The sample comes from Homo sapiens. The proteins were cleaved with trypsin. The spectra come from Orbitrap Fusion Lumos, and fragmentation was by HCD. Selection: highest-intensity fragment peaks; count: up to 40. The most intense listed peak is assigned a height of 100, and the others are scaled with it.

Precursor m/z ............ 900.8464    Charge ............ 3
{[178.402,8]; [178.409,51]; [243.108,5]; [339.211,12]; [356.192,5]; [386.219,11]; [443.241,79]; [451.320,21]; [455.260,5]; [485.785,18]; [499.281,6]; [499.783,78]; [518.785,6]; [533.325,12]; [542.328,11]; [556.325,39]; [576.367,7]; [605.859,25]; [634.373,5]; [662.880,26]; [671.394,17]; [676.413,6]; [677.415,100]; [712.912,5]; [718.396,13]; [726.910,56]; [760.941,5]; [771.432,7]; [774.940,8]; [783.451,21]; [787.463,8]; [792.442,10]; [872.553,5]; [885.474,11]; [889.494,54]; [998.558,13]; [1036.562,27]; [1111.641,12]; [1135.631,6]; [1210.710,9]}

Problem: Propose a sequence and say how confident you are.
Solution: (+304.21)-IDTHNIIVNQLVFPDPEK(+304.21)
Confidence: 0.99
Other contenders: none found

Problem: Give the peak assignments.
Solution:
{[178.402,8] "?"; [178.409,51] "?"; [243.108,5] "internal NQ"; [339.211,12] "y3²⁺"; [356.192,5] "internal NQL"; [386.219,11] "b4²⁺"; [443.241,79] "b5²⁺"; [451.320,21] "y1"; [455.260,5] "internal IVNQ"; [485.785,18] "?"; [499.281,6] "?"; [499.783,78] "b6²⁺"; [518.785,6] "y6²⁺"; [533.325,12] "b2"; [542.328,11] "?"; [556.325,39] "b7²⁺"; [576.367,7] "?"; [605.859,25] "b8²⁺"; [634.373,5] "b3"; [662.880,26] "b9²⁺"; [671.394,17] "?"; [676.413,6] "?"; [677.415,100] "y3"; [712.912,5] "?"; [718.396,13] "b10-NH3²⁺"; [726.910,56] "b10²⁺"; [760.941,5] "?"; [771.432,7] "b4"; [774.940,8] "b11-NH3²⁺"; [783.451,21] "b11²⁺"; [787.463,8] "?"; [792.442,10] "y4"; [872.553,5] "?"; [885.474,11] "b5"; [889.494,54] "y5"; [998.558,13] "b6"; [1036.562,27] "y6"; [1111.641,12] "b7"; [1135.631,6] "y7"; [1210.710,9] "b8"}

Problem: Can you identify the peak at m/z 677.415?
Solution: The peak at m/z 677.415 is assigned to y3, which represents the last 3 residues (PEK), charge 1+.

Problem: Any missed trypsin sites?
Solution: No, none.

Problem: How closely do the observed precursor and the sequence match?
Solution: Since the calculated m/z is 900.8454, the error works out to +1.1 ppm.